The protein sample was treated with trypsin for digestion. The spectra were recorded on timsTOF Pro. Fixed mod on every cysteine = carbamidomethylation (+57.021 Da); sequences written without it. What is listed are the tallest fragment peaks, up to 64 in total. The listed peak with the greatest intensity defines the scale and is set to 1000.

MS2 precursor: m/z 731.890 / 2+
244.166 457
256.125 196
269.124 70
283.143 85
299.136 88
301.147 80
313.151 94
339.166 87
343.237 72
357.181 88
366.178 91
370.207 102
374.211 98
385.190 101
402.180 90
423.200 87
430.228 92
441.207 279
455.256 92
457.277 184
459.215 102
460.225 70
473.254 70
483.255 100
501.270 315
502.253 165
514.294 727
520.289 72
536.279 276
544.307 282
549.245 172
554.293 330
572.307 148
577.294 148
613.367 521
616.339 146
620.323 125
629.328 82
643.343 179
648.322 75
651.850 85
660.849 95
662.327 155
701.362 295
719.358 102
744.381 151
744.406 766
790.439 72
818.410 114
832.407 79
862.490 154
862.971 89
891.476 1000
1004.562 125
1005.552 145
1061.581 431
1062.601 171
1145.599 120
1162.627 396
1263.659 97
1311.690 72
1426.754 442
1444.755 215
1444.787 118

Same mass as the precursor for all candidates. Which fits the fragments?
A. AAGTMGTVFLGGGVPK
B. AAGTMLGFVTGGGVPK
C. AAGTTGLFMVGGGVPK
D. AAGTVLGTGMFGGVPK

Answer: C
Matching the b and y ions to the spectrum gives 8 for A, 8 for B, 16 for C and 7 for D.

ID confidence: confident, 99%
Annotated peaks:
244.166: y2
283.143: b4-18
301.147: b4
343.237: y3
441.207: b6-18
457.277: y5
459.215: b6
514.294: y6
544.307: a7
554.293: b7-18
572.307: b7
613.367: y7
651.850: y14-18^2
660.849: y14^2
701.362: b8-18
719.358: b8
744.406: y8
832.407: b9-18
891.476: y9
1004.562: y10
1061.581: y11
1145.599: y12-17
1162.627: y12
1263.659: y13